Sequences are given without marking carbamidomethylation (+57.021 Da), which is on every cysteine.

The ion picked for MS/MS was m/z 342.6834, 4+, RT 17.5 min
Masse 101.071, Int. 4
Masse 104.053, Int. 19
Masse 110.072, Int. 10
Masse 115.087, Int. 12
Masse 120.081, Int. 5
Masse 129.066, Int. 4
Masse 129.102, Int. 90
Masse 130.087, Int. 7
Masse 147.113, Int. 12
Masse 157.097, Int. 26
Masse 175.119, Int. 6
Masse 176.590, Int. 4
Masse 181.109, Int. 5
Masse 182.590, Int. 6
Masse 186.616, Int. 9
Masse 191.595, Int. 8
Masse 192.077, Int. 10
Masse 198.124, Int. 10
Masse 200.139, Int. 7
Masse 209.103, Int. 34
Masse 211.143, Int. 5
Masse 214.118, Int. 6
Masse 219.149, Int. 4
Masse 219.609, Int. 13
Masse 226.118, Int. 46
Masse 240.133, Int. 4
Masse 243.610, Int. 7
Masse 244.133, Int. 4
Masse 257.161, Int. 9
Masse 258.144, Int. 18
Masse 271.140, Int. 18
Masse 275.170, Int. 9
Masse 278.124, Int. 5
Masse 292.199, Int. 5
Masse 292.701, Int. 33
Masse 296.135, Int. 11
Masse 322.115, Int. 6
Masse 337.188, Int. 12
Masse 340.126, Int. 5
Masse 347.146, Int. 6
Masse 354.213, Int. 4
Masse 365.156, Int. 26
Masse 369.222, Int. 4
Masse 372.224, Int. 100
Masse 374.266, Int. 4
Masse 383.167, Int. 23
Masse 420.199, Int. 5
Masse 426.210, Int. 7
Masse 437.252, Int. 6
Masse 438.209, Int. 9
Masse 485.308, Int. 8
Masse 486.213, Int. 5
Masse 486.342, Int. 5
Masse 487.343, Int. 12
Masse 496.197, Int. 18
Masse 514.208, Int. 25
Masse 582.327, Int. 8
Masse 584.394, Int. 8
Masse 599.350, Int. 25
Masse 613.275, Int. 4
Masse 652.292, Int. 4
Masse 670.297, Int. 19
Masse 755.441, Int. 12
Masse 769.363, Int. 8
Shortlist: {"AHSSMVGVNLPQK": "99%"}
Modified residues: none
Precursor error: +1.3 ppm
Cleavages seen: 11 of 12
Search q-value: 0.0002
Source protein: Phosphoglycerate kinase 1 (Pgk1, P09411)
Neutral mass: 1366.704 Da
Matched peaks:
y1	147.113
y2	275.170
y3	372.224
y3^2+	186.616
y4	485.308
y5	599.350
y7	755.441
b2	209.103
b3	296.135
b4	383.167
b5	514.208
b6	613.275
b7	670.297
b8	769.363
y1-H2O	129.102
y1-NH3	130.087
y2-H2O	257.161
y2-NH3	258.144
y3-H2O	354.213
y5-NH3	582.327
b3-H2O	278.124
b4-H2O	365.156
b5-H2O	496.197
b7-H2O	652.292
a2	181.109
a5	486.213
VG internal	157.097
PQ-CO internal	198.124
LP internal	211.143
VN internal	214.118
PQ internal	226.118
GVN internal	271.140
imm Q	101.071
imm M	104.053
imm H	110.072

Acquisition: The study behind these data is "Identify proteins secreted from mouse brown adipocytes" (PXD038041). Species sampled: Mus musculus. Conditions of this sample: strain: immortalized brown preadipocytes; material: conditioned medium of differentiated brown adipocytes; medium: serum-free medium, 24 h; extract: 3-kDa concentrated secreted proteins, in-gel tryptic digest. Digestion of the proteins employed trypsin. Analysis was carried out on Q Exactive.